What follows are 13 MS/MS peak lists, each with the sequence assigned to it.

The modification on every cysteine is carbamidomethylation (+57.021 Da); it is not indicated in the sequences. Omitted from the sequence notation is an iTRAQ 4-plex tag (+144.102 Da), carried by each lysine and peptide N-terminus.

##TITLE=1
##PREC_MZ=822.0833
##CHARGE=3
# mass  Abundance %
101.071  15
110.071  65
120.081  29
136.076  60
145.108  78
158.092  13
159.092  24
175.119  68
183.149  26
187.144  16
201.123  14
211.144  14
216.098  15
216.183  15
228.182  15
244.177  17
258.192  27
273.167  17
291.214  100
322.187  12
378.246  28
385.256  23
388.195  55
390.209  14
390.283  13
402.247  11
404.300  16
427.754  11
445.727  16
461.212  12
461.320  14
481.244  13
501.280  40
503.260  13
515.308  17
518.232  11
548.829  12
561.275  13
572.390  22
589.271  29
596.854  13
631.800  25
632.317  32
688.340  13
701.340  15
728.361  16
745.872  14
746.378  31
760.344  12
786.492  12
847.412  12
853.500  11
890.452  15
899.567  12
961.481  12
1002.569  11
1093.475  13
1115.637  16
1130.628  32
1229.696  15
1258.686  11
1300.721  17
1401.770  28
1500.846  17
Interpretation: QDIMSQMDLQGASEKEPLR (confidence 0.99)
Precursor error: -2.5 ppm
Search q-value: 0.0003
Peak assignments:
* 101.071 = imm Q
* 145.108 = cleaved tag
* 158.092 = y1-NH3
* 175.119 = y1
* 216.098 = int(GAS)
* 273.167 = b1
* 385.256 = y3
* 388.195 = b2
* 501.280 = b3
* 632.317 = b4
* 701.340 = b5-H2O
* 786.492 = y5
* 847.412 = b6
* 1002.569 = y7
* 1093.475 = b8
* 1130.628 = y9
* 1258.686 = y10

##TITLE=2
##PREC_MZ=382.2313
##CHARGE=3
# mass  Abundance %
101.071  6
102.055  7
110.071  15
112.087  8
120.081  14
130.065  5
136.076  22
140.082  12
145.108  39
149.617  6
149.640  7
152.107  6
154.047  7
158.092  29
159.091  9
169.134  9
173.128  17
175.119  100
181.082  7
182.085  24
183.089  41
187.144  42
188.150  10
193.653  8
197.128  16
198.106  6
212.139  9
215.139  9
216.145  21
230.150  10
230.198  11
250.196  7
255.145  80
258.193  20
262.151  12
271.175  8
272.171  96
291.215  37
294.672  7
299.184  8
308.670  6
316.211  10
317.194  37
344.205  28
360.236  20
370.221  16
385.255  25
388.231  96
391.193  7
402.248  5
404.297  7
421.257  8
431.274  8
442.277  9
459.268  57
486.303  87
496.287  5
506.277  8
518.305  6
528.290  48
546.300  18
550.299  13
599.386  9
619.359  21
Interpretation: ATAASLTIPR (confidence 0.99)
Precursor error: -1.1 ppm
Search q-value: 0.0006
Peak assignments:
* 112.087 = imm R-NH3
* 145.108 = cleaved tag
* 158.092 = y1-NH3
* 175.119 = y1
* 187.144 = int(LT-CO)
* 188.150 = a1
* 197.128 = int(LT-H2O)
* 215.139 = int(LT)
* 216.145 = b1
* 255.145 = y2-NH3
* 272.171 = y2
* 299.184 = b2-H2O
* 317.194 = b2
* 360.236 = a3
* 370.221 = b3-H2O
* 385.255 = y3
* 388.231 = b3
* 431.274 = a4
* 459.268 = b4
* 486.303 = y4
* 518.305 = a5
* 528.290 = b5-H2O
* 546.300 = b5
* 599.386 = y5

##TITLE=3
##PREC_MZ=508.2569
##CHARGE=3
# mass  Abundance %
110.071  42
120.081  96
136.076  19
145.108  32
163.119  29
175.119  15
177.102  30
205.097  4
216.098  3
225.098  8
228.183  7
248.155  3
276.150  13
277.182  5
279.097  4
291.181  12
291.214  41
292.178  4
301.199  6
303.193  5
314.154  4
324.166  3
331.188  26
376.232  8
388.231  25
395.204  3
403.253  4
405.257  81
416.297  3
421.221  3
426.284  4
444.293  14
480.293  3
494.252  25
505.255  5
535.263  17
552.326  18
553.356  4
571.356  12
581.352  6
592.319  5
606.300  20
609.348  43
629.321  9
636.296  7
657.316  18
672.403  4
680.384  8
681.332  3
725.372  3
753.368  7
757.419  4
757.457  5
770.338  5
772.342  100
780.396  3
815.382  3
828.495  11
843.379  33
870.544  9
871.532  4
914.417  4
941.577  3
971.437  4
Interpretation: YSLLEHMQAMR (confidence 0.90)
Precursor error: -4.3 ppm
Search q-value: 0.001
Peak assignments:
* 110.071 = imm H
* 136.076 = imm Y
* 145.108 = cleaved tag
* 175.119 = y1
* 395.204 = b2
* 480.293 = a3
* 505.255 = y4
* 636.296 = y5

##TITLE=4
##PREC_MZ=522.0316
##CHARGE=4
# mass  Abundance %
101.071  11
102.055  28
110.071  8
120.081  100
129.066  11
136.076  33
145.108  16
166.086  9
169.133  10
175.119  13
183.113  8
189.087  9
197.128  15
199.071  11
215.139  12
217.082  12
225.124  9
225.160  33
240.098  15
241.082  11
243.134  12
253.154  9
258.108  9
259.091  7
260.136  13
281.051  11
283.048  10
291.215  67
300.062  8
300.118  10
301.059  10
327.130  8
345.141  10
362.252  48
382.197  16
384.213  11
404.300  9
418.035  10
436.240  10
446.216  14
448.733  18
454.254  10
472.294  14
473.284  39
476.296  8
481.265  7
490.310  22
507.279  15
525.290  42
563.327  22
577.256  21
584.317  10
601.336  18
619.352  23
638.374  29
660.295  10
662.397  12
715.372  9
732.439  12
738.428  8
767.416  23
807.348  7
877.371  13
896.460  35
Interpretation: HATALEELSEQLEQAK (confidence 0.99)
Precursor error: -1.0 ppm
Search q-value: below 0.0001
Peak assignments:
* 101.071 = imm Q
* 102.055 = imm E
* 110.071 = imm H
* 145.108 = cleaved tag
* 291.215 = y1
* 327.130 = int(SEQ-H2O)
* 345.141 = int(SEQ)
* 362.252 = y2
* 384.213 = b6++
* 436.240 = b3-H2O
* 448.733 = b7++
* 454.254 = b3
* 473.284 = y3-NH3
* 490.310 = y3
* 507.279 = b4-H2O
* 525.290 = b4
* 619.352 = y4
* 638.374 = b5
* 715.372 = y11-H2O++
* 732.439 = y5
* 767.416 = b6
* 896.460 = b7

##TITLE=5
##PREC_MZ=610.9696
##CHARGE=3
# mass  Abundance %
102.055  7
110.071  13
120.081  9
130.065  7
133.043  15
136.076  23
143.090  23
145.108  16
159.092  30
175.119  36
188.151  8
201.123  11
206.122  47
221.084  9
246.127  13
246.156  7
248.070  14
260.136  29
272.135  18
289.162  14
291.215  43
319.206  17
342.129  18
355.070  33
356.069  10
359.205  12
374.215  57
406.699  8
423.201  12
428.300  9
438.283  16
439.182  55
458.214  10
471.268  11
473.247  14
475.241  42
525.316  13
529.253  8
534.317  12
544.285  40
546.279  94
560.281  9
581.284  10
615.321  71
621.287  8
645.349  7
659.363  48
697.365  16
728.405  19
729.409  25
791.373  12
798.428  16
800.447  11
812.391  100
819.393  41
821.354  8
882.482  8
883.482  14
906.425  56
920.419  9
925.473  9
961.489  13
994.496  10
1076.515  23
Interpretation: TQPPEDISCIAWNR (confidence 0.99)
Precursor error: +1.0 ppm
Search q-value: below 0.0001
Peak assignments:
* 102.055 = imm E
* 133.043 = imm C(cam)
* 145.108 = cleaved tag
* 159.092 = imm W
* 175.119 = y1
* 201.123 = int(IS)
* 246.156 = b1
* 248.070 = int(SC)
* 272.135 = y2-NH3
* 289.162 = y2
* 342.129 = int(PED)
* 374.215 = b2
* 439.182 = int(PPED)
* 458.214 = y3-NH3
* 471.268 = b3
* 475.241 = y3
* 529.253 = y4-NH3
* 546.279 = y4
* 659.363 = y5
* 697.365 = b5
* 812.391 = b6
* 819.393 = y6
* 906.425 = y7
* 925.473 = b7
* 994.496 = b8-H2O

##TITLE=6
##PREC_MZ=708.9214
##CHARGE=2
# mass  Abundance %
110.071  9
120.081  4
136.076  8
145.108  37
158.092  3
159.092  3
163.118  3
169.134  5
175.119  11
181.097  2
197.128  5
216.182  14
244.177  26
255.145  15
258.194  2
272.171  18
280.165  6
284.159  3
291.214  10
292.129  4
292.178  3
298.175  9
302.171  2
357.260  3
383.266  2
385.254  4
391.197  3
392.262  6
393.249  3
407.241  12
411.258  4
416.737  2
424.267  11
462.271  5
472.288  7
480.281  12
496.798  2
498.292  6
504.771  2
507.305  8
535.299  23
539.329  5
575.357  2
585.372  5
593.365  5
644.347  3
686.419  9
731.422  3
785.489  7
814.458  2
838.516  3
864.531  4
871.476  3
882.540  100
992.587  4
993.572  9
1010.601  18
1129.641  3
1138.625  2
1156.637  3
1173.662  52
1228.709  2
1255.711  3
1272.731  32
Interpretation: VYQPVTISIPR (confidence 0.99)
Precursor error: +1.7 ppm
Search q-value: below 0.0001
Peak assignments:
* 136.076 = imm Y
* 145.108 = cleaved tag
* 158.092 = y1-NH3
* 169.134 = int(PV-CO)
* 175.119 = y1
* 197.128 = int(PV)
* 216.182 = a1
* 244.177 = b1
* 255.145 = y2-NH3
* 272.171 = y2
* 280.165 = int(PVT-H2O)
* 284.159 = int(TIS-H2O)
* 292.129 = int(YQ)
* 298.175 = int(PVT)
* 302.171 = int(TIS)
* 385.254 = y3
* 393.249 = y7++
* 407.241 = b2
* 411.258 = int(PVTI)
* 472.288 = y4
* 496.798 = y9-H2O++
* 498.292 = int(PVTIS)
* 507.305 = a3
* 535.299 = b3
* 585.372 = y5
* 686.419 = y6
* 731.422 = b5
* 785.489 = y7
* 814.458 = b6-H2O
* 864.531 = y8-H2O
* 882.540 = y8
* 992.587 = y9-H2O
* 993.572 = y9-NH3
* 1010.601 = y9
* 1156.637 = y10-NH3
* 1173.662 = y10

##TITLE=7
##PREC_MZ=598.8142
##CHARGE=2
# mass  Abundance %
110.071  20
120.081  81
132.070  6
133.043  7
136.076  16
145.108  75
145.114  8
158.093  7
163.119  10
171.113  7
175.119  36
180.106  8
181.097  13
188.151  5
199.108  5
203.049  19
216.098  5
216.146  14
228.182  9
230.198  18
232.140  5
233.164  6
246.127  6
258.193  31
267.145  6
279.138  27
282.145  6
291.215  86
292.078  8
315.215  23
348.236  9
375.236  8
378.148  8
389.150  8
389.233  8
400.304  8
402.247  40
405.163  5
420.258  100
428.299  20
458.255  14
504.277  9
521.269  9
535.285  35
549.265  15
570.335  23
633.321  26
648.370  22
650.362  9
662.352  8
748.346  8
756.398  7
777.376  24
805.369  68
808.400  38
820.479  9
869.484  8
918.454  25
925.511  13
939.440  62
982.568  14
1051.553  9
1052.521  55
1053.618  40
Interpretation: IMCLDEK (confidence 0.99)
Precursor error: -3.8 ppm
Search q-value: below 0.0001
Peak assignments:
* 133.043 = imm C(cam)
* 145.108 = cleaved tag
* 230.198 = a1
* 258.193 = b1
* 291.215 = y1
* 389.150 = int(CLD)
* 389.233 = b2
* 402.247 = y2-H2O
* 405.163 = int(MCL)
* 420.258 = y2
* 521.269 = a3
* 535.285 = y3
* 549.265 = b3
* 648.370 = y4
* 662.352 = b4
* 777.376 = b5
* 808.400 = y5
* 939.440 = y6

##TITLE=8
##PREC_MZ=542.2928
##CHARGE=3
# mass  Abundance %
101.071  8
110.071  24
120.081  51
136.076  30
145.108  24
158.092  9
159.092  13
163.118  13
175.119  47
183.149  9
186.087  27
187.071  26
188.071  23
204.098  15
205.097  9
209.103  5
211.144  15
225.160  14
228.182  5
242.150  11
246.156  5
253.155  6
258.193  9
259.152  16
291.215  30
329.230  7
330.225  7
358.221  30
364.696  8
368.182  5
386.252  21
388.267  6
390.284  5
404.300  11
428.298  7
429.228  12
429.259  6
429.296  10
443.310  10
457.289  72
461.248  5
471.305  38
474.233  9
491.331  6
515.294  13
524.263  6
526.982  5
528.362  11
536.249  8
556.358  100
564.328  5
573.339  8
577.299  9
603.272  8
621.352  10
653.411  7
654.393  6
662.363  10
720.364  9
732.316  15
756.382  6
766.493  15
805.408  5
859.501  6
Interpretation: IDSLM[Oxidation]NAVGCLK (confidence 0.90)
Precursor error: -0.1 ppm
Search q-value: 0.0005
Peak assignments:
* 145.108 = cleaved tag
* 258.193 = b1
* 291.215 = y1
* 404.300 = y2
* 564.328 = y3
* 573.339 = b4
* 621.352 = y4
* 720.364 = b5

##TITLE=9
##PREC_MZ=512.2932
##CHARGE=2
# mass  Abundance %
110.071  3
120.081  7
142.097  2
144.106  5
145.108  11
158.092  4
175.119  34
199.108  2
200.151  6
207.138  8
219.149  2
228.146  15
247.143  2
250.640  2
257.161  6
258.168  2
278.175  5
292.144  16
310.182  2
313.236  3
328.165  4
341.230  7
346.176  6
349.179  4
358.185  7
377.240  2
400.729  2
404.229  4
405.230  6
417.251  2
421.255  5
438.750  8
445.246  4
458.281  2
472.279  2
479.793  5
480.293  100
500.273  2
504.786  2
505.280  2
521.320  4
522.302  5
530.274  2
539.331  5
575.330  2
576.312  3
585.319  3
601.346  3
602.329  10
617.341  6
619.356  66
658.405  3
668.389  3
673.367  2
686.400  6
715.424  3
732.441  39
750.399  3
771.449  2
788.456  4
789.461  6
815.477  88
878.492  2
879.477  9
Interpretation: M[Oxidation]LPTFVR (confidence 0.99)
Precursor error: +1.3 ppm
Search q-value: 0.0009
Peak assignments:
* 120.081 = imm F
* 145.108 = cleaved tag
* 158.092 = y1-NH3
* 175.119 = y1
* 257.161 = y2-NH3
* 292.144 = b1
* 310.182 = y5++
* 328.165 = int(PTF-H2O)
* 341.230 = b2-CH4SO
* 346.176 = int(PTF)
* 404.229 = y3-NH3
* 405.230 = b2
* 421.255 = y3
* 445.246 = int(PTFV)
* 480.293 = prec-CH4SO++
* 505.280 = y4-NH3
* 522.302 = y4
* 539.331 = b4-CH4SO
* 585.319 = b4-H2O
* 601.346 = y5-H2O
* 602.329 = y5-NH3
* 619.356 = y5
* 686.400 = b5-CH4SO
* 732.441 = y6
* 750.399 = b5

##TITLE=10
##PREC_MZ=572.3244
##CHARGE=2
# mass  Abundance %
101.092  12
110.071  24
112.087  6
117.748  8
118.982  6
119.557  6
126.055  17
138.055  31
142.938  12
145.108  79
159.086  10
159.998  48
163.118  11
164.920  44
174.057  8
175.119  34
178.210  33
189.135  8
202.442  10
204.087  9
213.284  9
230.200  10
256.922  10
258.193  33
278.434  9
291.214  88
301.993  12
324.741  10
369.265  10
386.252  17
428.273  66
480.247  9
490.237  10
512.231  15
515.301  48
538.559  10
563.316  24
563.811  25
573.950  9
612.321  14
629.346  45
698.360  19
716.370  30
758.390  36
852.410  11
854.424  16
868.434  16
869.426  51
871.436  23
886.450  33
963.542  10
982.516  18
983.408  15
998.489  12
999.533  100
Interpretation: IQENSHK (confidence 0.90)
Precursor error: +4.8 ppm
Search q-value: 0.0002
Peak assignments:
* 110.071 = imm H
* 145.108 = cleaved tag
* 230.200 = a1
* 258.193 = b1
* 291.214 = y1
* 386.252 = b2
* 428.273 = y2
* 515.301 = b3
* 563.316 = prec-H2O++
* 563.811 = prec-NH3++
* 698.360 = b5-H2O
* 716.370 = b5
* 758.390 = y5
* 868.434 = y6-H2O
* 869.426 = y6-NH3
* 886.450 = y6

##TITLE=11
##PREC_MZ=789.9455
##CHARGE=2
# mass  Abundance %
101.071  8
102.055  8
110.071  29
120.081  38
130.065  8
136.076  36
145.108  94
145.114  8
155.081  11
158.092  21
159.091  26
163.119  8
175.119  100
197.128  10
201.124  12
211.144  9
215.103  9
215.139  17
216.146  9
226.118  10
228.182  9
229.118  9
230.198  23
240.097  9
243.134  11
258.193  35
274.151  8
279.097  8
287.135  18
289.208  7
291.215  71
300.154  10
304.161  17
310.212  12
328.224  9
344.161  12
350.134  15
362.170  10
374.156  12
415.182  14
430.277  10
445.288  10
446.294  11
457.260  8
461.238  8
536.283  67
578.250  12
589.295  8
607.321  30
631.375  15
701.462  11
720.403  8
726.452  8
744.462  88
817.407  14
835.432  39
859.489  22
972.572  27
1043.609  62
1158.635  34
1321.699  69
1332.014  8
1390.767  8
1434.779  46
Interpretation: IYDALDITLIER (confidence 0.99)
Precursor error: -1.4 ppm
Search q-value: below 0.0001
Peak assignments:
* 102.055 = imm E
* 136.076 = imm Y
* 145.108 = cleaved tag
* 158.092 = y1-NH3
* 175.119 = y1
* 197.128 = int(IT-H2O)
* 201.124 = int(LD-CO)
* 215.139 = int(IT)
* 229.118 = int(LD)
* 230.198 = a1
* 243.134 = int(IE)
* 258.193 = b1
* 279.097 = int(YD)
* 287.135 = y2-NH3
* 300.154 = int(DAL)
* 304.161 = y2
* 310.212 = int(ITL-H2O)
* 328.224 = int(ITL)
* 350.134 = int(YDA)
* 415.182 = int(DALD)
* 536.283 = b3
* 607.321 = b4
* 631.375 = y5
* 720.403 = b5
* 726.452 = y6-H2O
* 744.462 = y6
* 835.432 = b6
* 859.489 = y7
* 972.572 = y8
* 1043.609 = y9
* 1158.635 = y10
* 1321.699 = y11

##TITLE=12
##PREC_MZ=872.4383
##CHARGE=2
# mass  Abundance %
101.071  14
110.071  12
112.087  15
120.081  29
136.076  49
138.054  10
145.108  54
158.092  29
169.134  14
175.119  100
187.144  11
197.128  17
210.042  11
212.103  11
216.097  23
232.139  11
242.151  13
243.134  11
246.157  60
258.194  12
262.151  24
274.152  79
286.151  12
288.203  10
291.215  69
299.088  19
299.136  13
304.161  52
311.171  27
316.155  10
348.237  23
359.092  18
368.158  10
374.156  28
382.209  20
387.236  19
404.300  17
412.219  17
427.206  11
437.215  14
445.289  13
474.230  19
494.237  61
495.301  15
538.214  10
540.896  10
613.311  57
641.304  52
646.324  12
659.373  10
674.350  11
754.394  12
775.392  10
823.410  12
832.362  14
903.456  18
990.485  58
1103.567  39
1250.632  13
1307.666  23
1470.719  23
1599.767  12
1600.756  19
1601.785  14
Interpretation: EYGFISQTLQEER (confidence 0.99)
Precursor error: +1.3 ppm
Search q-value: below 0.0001
Peak assignments:
* 101.071 = imm Q
* 112.087 = imm R-NH3
* 120.081 = imm F
* 136.076 = imm Y
* 145.108 = cleaved tag
* 158.092 = y1-NH3
* 175.119 = y1
* 216.097 = int(SQ)
* 242.151 = int(LQ)
* 246.157 = a1
* 274.152 = b1
* 286.151 = y2-H2O
* 304.161 = y2
* 368.158 = int(YGF)
* 437.215 = b2
* 494.237 = b3
* 613.311 = a4
* 641.304 = b4
* 674.350 = y5
* 754.394 = b5
* 775.392 = y6
* 823.410 = b6-H2O
* 903.456 = y7
* 990.485 = y8
* 1103.567 = y9
* 1250.632 = y10
* 1307.666 = y11
* 1470.719 = y12

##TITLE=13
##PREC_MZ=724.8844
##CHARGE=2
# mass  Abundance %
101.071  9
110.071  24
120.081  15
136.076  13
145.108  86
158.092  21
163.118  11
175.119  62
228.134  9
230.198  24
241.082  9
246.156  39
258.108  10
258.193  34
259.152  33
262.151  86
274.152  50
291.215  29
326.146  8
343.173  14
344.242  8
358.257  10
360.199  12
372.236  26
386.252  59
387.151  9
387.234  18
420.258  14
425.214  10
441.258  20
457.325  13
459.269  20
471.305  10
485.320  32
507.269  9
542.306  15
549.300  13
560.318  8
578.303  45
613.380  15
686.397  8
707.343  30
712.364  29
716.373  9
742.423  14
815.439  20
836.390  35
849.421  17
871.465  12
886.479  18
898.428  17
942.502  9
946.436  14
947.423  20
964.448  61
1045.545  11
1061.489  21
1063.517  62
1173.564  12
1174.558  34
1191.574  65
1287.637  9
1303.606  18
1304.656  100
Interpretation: LQVQEEAFNAR (confidence 0.99)
Precursor error: +0.1 ppm
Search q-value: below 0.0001
Peak assignments:
* 101.071 = imm Q
* 120.081 = imm F
* 145.108 = cleaved tag
* 158.092 = y1-NH3
* 175.119 = y1
* 228.134 = int(QV)
* 230.198 = a1
* 246.156 = y2
* 258.108 = int(QE)
* 258.193 = b1
* 343.173 = y3-NH3
* 358.257 = a2
* 360.199 = y3
* 386.252 = b2
* 387.151 = int(QEE)
* 457.325 = a3
* 485.320 = b3
* 507.269 = y4
* 578.303 = y5
* 613.380 = b4
* 707.343 = y6
* 716.373 = prec-NH3++
* 742.423 = b5
* 836.390 = y7
* 871.465 = b6
* 942.502 = b7
* 946.436 = y8-H2O
* 947.423 = y8-NH3
* 964.448 = y8
* 1063.517 = y9
* 1173.564 = y10-H2O
* 1174.558 = y10-NH3
* 1191.574 = y10

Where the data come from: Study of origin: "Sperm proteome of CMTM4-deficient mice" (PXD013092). Biological source: Mus musculus. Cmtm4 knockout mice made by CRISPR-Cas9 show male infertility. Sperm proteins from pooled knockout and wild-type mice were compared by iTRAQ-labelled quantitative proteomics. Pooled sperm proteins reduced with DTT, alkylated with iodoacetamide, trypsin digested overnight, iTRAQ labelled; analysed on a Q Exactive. Sample details: material: sperm; itraq mix: Cmtm4 knockout and wild type. The enzyme used for digestion was trypsin. Spectra were acquired on Q Exactive.